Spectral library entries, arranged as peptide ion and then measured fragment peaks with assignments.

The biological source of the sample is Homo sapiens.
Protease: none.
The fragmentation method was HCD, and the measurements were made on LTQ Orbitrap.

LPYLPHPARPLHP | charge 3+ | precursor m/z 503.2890
110.071	9	imm H
116.070	9	y1
120.080	4	?
129.102	8	?
136.075	8	imm Y
149.044	8	?
156.076	5	?
166.061	5	?
167.055	40	?
168.055	1	?
183.149	4	a2
207.123	4	?
211.143	3	b2
233.128	10	?
235.118	17	y2-18
239.094	15	?
249.159	3	?
253.092	1	?
261.122	14	?
281.050	4	?
283.029	2	?
299.061	100	?
322.702	1	?
326.963	1	?
344.975	22	?
348.202	2	y3-18
359.027	20	?
374.206	7	b3
391.232	1	?
394.231	2	y7^2+
405.229	2	?
414.235	2	?
415.036	40	?
417.908	2	?
433.046	2	?
433.241	1	y11^3+
439.758	2	?
453.755	5	?
462.760	7	y8^2+
465.593	4	y12^3+
487.292	1	b4
510.298	2	?
511.288	9	y9^2+
567.829	3	y10^2+
571.826	1	b10^2+
591.829	2	?
600.833	1	?
608.316	1	int. PYLPH
626.359	2	?
640.355	4	?
644.399	2	?
649.360	6	y11^2+
672.393	7	int. PARPLH
690.404	4	y6
697.887	3	y12^2+
769.443	1	?
787.456	25	y7
857.546	1	?
878.508	2	?
906.503	4	?
924.514	4	y8
1021.566	6	y9
Confidence in the match: secure, 99%

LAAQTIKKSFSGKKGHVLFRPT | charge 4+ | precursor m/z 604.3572
110.071	58	imm H
115.086	7	?
120.080	11	imm F
126.055	18	?
129.102	100	?
136.075	23	?
138.054	7	?
156.076	7	?
157.133	37	a2
169.133	11	?
171.112	13	?
185.128	37	b2
187.144	9	?
197.128	8	?
199.107	10	y2-18
200.103	9	?
204.086	8	?
213.086	6	?
215.138	6	?
226.154	10	?
230.113	11	?
240.133	8	?
244.165	28	?
257.196	7	?
301.149	7	?
354.175	6	?
459.254	8	?
493.941	9	?
500.045	6	?
511.256	8	?
520.287	12	y4
527.811	11	y9^2+
528.286	16	?
545.046	8	?
549.579	6	?
558.329	6	?
558.826	7	?
562.267	6	?
565.600	28	?
567.364	12	?
568.367	12	?
572.339	14	?
576.333	12	?
576.584	8	?
579.540	11	?
597.945	8	?
598.643	6	?
598.956	18	?
600.551	6	?
606.355	8	y16^3+
606.691	10	y16^3+ 13C
620.869	6	?
633.371	30	y5
641.371	34	?
644.382	7	?
663.887	8	y12^2+
664.391	9	y12^2+ 13C
672.386	8	b13-17^2+
673.387	53	?
677.730	17	y18^3+
678.064	26	y18^3+ 13C
703.823	8	?
714.410	9	?
714.748	15	?
720.425	9	y19^3+
720.750	11	?
732.438	21	y6
735.831	7	?
737.421	11	y13^2+
738.427	15	?
740.036	8	?
744.097	49	y20^3+
744.339	11	?
744.431	77	y20^3+ 13C
747.866	9	?
754.342	19	?
762.100	11	?
767.776	45	y21^3+
772.346	7	?
772.449	6	?
778.423	7	?
780.933	23	y14^2+
781.435	27	y14^2+ 13C
786.863	6	?
793.872	7	?
801.360	7	?
808.865	8	?
809.378	7	?
822.875	16	?
842.397	11	?
842.895	17	?
844.980	28	y15^2+
869.495	7	y7
909.030	19	y16^2+
926.518	22	y8
930.453	10	?
966.068	7	?
995.481	6	?
1016.093	6	y18^2+
1054.616	8	y9
Confidence in the match: secure, 99%

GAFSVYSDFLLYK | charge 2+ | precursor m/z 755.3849
110.071	14	?
120.080	100	imm F
126.054	5	?
127.086	5	?
129.102	38	y1-18
130.065	4	?
133.085	5	?
136.075	23	imm Y
138.054	5	?
143.117	5	?
147.112	7	y1
155.081	9	?
155.117	5	?
157.097	4	?
159.091	7	?
159.112	6	?
173.091	6	?
175.118	5	?
178.231	5	?
183.112	4	?
185.164	6	?
199.107	5	?
204.086	4	?
207.112	11	?
212.102	6	?
215.138	10	?
216.097	7	?
217.096	10	?
217.117	5	?
226.118	11	?
229.154	11	?
235.106	14	?
249.159	4	?
261.160	4	?
276.133	10	b3
297.155	11	?
310.174	17	y2
312.190	9	?
335.171	5	a4
345.155	27	b4-18
350.132	10	int. SDF
363.165	7	b4
376.186	7	int. DFL
399.202	6	?
416.228	7	?
423.259	18	y3
434.532	5	?
444.221	6	b5-18
463.217	13	int. SDFL
485.202	5	?
513.197	6	int. YSDF
536.342	11	y4
569.546	4	?
572.675	4	?
576.301	7	?
601.662	7	?
611.891	5	?
624.341	4	?
626.283	13	?
633.633	5	?
639.278	4	?
639.336	8	?
649.678	5	?
653.604	5	?
661.196	4	?
675.895	4	?
688.094	5	?
701.473	5	?
703.365	10	?
709.273	5	?
719.491	6	?
737.502	7	?
741.016	5	?
747.745	6	?
763.891	4	?
772.739	4	?
777.059	5	?
787.969	5	?
795.868	5	?
826.932	5	?
827.951	5	?
841.939	5	?
859.792	4	?
885.470	16	y7
899.824	6	?
942.401	4	?
997.039	5	?
997.528	5	?
998.028	6	?
999.282	5	?
1003.072	7	?
1048.533	40	y8
1147.593	12	y9
1234.634	11	y10
1243.518	4	?
1360.959	4	?
1381.688	6	y11
1412.770	4	?
1469.715	4	?
1483.237	4	?
Confidence in the match: secure, 99%